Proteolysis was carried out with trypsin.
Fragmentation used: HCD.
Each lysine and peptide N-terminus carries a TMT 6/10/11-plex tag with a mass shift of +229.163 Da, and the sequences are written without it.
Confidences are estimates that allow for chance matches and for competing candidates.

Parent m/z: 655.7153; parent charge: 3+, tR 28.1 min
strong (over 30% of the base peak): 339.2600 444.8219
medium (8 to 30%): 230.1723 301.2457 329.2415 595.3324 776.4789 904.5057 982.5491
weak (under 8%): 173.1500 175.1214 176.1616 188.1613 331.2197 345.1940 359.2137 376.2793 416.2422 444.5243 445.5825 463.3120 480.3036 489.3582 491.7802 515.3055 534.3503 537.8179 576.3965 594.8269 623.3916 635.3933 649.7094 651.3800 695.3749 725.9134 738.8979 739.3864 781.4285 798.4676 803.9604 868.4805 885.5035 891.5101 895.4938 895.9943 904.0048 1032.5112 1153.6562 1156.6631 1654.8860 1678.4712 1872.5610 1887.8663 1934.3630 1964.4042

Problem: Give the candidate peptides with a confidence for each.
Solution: EGVSKDDAESLK (99%)

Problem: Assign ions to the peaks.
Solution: intact tag 230.1723, a1 331.2197, b1 359.2137, y1 376.2793, b2 416.2422, b5²⁺ 480.3036, y2 489.3582, b3 515.3055, b6²⁺ 537.8179, y3 576.3965, b7²⁺ 595.3324, precursor-H2O³⁺ 649.7094, b9²⁺ 695.3749, y9²⁺ 725.9134, b10²⁺ 738.8979, y5 776.4789, y11²⁺ 803.9604, y6 891.5101
Apparently also in the isolation window: VPSYTASK (2+, m/z 655.90): y2 463.3120, y3 534.3503, y4 635.3933, y5 798.4676, y7 982.5491